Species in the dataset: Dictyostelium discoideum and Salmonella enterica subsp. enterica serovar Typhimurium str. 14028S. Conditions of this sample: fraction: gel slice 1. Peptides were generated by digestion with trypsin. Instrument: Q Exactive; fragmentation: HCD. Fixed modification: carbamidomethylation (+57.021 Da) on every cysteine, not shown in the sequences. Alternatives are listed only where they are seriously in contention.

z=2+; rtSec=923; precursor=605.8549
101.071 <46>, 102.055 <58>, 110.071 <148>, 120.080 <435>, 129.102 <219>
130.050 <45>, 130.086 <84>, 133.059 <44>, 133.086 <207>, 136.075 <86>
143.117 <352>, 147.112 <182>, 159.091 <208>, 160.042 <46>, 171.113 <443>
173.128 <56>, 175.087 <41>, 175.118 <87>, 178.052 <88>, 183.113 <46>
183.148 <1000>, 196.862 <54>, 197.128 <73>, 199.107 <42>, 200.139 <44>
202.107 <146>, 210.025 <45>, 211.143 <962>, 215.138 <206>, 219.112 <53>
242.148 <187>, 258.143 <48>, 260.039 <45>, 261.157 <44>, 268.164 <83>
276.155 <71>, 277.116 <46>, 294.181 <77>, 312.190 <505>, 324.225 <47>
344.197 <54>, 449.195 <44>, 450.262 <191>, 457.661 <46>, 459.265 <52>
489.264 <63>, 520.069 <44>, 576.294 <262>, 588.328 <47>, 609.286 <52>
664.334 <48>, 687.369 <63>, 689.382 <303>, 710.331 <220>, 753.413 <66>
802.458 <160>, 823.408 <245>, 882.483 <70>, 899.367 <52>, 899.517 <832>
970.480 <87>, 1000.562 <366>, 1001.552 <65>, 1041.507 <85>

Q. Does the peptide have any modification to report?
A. No, none.

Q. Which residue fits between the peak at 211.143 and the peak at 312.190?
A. Between the peaks lies a gap of 101.047, matching threonine (T), for which the residue mass is 101.048.

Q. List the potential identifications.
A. PLTPILSNLDK (99%)

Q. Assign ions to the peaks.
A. y1-H2O at 129.10; y1-NH3 at 130.09; y1 at 147.11; internal-TP-CO at 171.11; a2 at 183.15; internal-LT-H2O at 197.13; internal-TP at 199.11; b2 at 211.14; internal-LT at 215.14; b3-H2O at 294.18; b3 at 312.19; internal-PIL at 324.23; y8^2 at 450.26; y4 at 489.26; y5 at 576.29; y6 at 689.38; y7 at 802.46; y8-NH3 at 882.48; y8 at 899.52; y9 at 1000.56

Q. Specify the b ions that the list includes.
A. b2 and b3.

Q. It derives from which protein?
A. Ubiquitin domain-containing protein (DDB_G0269462, Q55DZ2, Dictyostelium discoideum), residues 1070 to 1080.

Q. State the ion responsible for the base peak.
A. The ion observed at m/z 183.148 is a2. It represents the first 2 residues (PL), charge 1+, minus CO.